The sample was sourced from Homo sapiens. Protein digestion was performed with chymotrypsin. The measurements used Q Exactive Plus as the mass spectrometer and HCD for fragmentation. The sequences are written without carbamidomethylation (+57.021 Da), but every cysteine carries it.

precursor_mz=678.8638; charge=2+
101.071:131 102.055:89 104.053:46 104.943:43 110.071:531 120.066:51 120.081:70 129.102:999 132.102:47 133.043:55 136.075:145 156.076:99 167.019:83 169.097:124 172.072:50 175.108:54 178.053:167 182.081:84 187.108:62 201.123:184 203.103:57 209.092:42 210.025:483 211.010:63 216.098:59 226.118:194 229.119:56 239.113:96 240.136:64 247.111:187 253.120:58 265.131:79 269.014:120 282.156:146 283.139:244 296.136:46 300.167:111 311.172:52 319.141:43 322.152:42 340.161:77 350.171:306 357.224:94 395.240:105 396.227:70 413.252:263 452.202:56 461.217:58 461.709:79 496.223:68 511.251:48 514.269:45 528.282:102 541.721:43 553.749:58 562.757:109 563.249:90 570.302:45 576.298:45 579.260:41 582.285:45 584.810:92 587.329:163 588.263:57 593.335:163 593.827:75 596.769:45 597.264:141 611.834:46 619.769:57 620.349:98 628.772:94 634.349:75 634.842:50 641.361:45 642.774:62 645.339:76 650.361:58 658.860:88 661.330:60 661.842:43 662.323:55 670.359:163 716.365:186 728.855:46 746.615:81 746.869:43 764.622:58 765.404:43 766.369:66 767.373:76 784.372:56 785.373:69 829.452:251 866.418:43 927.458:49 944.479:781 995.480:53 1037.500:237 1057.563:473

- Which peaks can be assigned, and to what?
  587.329 y_5; 716.365 y_6 +E; 829.452 y_7 +L; 944.479 y_8 +D; 1057.563 y_9 +I; 593.335 y_10^2+ +K; 650.361 y_11^2+ +N; 172.072 b_2 +GN; 300.167 b_3 +K; 413.252 b_4 +I; 528.282 b_5 +D; 641.361 b_6 +L; 584.810 b_10^2+; 634.349 b_11^2+ +V; 570.302 y_5-NH3; 350.171 y_6-NH3^2+; 927.458 y_8-NH3; 282.156 b_3-H2O; 283.139 b_3-NH3; 395.240 b_4-H2O; 396.227 b_4-NH3; 511.251 b_5-NH3; 576.298 b_10-NH3^2+; 670.359 p-NH3^2+; 101.071 imm Q; 102.055 imm E

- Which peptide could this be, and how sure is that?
  1. GNKIDLENRQVA (near certain)

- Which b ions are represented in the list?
  b2, b3, b4, b5, b6, b10 and b11.

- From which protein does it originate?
  Ras-related protein Rab-7a (RAB7A, P51149), residues 124 to 135.